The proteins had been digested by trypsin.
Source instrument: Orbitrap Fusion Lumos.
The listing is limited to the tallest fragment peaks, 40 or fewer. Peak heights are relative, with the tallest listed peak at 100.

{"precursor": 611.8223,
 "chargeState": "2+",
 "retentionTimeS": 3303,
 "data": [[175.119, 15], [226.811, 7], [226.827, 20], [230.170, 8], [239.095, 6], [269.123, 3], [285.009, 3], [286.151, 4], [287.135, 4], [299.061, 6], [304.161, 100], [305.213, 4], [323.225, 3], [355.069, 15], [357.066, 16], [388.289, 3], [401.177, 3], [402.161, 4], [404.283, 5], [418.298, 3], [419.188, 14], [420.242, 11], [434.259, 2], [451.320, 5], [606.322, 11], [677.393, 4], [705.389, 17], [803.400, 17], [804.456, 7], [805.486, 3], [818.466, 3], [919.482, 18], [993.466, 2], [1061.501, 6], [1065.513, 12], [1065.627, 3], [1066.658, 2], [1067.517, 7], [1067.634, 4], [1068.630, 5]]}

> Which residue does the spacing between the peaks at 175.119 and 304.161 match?
The gap amounts to 129.042; the matching residue is glutamate (E) at residue mass 129.043.

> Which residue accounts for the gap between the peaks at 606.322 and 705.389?
With a residue mass of 99.068, valine (V) matches the gap of 99.067.

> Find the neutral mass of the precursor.
It is 1221.630 Da, since (m/z − 1.00728) × 2 gives that value.

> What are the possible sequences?
(tmtpro)-DWVVN(deam)ER
Estimated probability: 0.99
Runners-up: nothing close

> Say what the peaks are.
y1 at 175.119, y2-H2O at 286.151, y2-NH3 at 287.135, y2 at 304.161, whole tag at 305.213, y3-H2O at 401.177, y3-NH3 at 402.161, y3 at 419.188, b1 at 420.242, b2 at 606.322, a3 at 677.393, b3 at 705.389, y6 at 803.400, b4 at 804.456, b5 at 919.482